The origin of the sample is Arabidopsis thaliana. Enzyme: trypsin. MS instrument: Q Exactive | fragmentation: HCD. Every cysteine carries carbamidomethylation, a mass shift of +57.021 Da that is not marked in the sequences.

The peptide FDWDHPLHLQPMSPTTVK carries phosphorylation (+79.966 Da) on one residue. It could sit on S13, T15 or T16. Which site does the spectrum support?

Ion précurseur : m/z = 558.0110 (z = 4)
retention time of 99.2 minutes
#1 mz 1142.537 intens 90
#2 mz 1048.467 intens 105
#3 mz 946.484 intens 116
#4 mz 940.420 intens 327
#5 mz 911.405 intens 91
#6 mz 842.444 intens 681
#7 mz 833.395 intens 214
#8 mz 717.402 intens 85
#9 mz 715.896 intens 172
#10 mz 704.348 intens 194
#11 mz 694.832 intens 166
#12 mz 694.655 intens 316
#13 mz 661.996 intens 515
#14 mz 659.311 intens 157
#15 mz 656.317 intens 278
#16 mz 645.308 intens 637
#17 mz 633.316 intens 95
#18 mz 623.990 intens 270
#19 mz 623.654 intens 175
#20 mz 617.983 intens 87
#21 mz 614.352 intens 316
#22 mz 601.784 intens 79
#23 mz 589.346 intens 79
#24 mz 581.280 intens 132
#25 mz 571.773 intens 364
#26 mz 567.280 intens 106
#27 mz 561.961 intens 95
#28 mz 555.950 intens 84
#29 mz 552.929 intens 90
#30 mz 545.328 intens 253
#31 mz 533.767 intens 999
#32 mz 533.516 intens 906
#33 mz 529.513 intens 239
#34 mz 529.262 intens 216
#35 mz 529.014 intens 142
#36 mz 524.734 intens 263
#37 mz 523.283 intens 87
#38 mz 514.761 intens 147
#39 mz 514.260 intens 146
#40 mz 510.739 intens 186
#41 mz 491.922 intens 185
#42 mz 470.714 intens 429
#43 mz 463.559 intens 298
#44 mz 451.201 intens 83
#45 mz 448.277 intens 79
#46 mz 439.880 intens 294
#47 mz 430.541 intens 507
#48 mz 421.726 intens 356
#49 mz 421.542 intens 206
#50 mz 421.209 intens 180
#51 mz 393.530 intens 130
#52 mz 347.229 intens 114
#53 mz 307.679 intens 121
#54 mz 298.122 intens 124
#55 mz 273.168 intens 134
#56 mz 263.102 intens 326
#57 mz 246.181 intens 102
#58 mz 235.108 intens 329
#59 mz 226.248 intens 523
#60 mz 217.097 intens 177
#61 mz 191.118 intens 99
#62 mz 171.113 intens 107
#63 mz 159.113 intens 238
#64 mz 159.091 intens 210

y5^2+ at 273.168, y4 at 448.277 and y5 at 545.328: consistent with S13, not with T15. A modification at S13 accounts for y5^2+ at 273.168, y3 at 347.229 and y5 at 545.328, whereas one at T16 does not. It sits on S13: FDWDHPLHLQPMS[Phospho]PTTVK.

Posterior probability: 99%
Fragment matches: y2 246.181 | y3 347.229 | y4 448.277 | y5 545.328 | y5^2+ 273.168 | y8 940.420 | y8^2+ 470.714 | y14^3+ 555.950 | y16^3+ 656.317 | y17^3+ 694.655 | b2 263.102 | b7 911.405 | b8 1048.467 | b8^2+ 524.734 | b9^2+ 581.280 | b10^2+ 645.308 | b10^3+ 430.541 | y6-98 614.352 | y6-98^2+ 307.679 | y8-98 842.444 | y8-98^2+ 421.726 | y13-98^2+ 715.896 | a2 235.108 | parent-98^4+ 533.516 | int PLHLQ 589.346 | W immonium 159.091 | parent-98^4+ M+1 533.767